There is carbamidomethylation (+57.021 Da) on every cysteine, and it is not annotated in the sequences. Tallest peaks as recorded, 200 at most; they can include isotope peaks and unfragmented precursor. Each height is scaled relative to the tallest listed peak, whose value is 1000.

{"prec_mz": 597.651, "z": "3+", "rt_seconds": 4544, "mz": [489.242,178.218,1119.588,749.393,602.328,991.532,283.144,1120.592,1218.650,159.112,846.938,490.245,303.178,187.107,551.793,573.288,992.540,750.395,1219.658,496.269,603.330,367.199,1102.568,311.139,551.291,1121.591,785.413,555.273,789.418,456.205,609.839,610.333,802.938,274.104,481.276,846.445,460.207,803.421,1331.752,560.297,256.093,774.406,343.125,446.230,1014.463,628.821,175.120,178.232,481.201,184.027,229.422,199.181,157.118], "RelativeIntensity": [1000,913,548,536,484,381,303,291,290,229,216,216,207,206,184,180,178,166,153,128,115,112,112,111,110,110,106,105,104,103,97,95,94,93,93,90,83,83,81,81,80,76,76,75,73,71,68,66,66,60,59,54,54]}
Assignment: VSGSELVQK[GG]FIGEGAR
Confidence: confident
Not ruled out: nothing close
Modifications: a diglycine remnant of ubiquitin on K9
Matched intensity: 70%
Bonds covered: 12 of 15
Protein match: 26S proteasome regulatory subunit 8 (PSMC5, P62195)
Order taken from the database: S4-E5, G12-E13, G14-A15
Marked peaks:
| m/z | ion |
|---|---|
| 159.112 | a2 |
| 175.120 | y1 |
| 187.107 | b2 |
| 256.093 | int. GSE-H2O |
| 274.104 | int. GSE |
| 303.178 | y3 |
| 460.207 | b5 |
| 489.242 | y5 |
| 490.245 | y5 iso1 |
| 496.269 | y8 2+ |
| 551.291 | y9-H2O 2+ |
| 551.793 | y9-NH3 2+ |
| 555.273 | b6-H2O |
| 560.297 | y9 2+ |
| 573.288 | b6 |
| 602.328 | y6 |
| 603.330 | y6 iso1 |
| 609.839 | y10 2+ |
| 749.393 | y7 |
| 750.395 | y7 iso1 |
| 774.406 | y13 2+ |
| 802.938 | y14 2+ |
| 846.445 | y15 2+ |
| 991.532 | y8 |
| 992.540 | y8 iso1 |
| 1102.568 | y9-NH3 |
| 1119.588 | y9 |
| 1120.592 | y9 iso1 |
| 1121.591 | y9 iso2 |
| 1218.650 | y10 |
| 1219.658 | y10 iso1 |
| 1331.752 | y11 |

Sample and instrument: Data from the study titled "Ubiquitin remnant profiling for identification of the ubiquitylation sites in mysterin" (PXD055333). Source organism: Homo sapiens. Proteins were proteolysed with trypsin. Precursors were fragmented using HCD; instrument: Orbitrap Fusion Lumos.